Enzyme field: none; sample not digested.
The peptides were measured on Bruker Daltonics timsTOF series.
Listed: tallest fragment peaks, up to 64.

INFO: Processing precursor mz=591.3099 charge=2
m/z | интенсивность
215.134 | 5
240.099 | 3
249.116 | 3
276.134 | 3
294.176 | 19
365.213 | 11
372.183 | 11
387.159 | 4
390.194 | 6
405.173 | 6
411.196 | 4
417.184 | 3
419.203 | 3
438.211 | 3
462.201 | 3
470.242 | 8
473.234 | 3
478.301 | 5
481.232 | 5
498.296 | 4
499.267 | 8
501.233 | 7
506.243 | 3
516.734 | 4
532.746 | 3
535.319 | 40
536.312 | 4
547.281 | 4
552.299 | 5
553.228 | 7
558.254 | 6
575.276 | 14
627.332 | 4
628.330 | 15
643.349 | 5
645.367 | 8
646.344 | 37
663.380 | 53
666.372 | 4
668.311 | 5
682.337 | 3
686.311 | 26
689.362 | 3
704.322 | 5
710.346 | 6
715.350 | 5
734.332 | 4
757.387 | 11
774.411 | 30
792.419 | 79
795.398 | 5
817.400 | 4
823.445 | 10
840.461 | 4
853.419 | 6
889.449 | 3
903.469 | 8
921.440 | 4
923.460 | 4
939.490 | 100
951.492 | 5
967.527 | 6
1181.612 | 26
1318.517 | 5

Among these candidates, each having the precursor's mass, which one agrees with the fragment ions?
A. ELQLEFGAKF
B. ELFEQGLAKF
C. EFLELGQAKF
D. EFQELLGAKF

Choose B, ELFEQGLAKF. Matches (b and y ions) = 5 for A, 11 for B, 7 for C and 5 for D.

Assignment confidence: confident, 99%
Annotation:
| m/z | ion |
|---|---|
| 215.134 | a2 |
| 294.176 | y2 |
| 365.213 | y3 |
| 372.183 | b3-18 |
| 387.159 | int FEQ-18 |
| 390.194 | b3 |
| 405.173 | int FEQ |
| 462.201 | int FEQG |
| 470.242 | y8^2 |
| 478.301 | y4 |
| 501.233 | b4-18 |
| 535.319 | y5 |
| 646.344 | y6-17 |
| 663.380 | y6 |
| 686.311 | b6-18 |
| 704.322 | b6 |
| 774.411 | y7-18 |
| 792.419 | y7 |
| 817.400 | b7 |
| 939.490 | y8 |
| 1181.612 | precursor |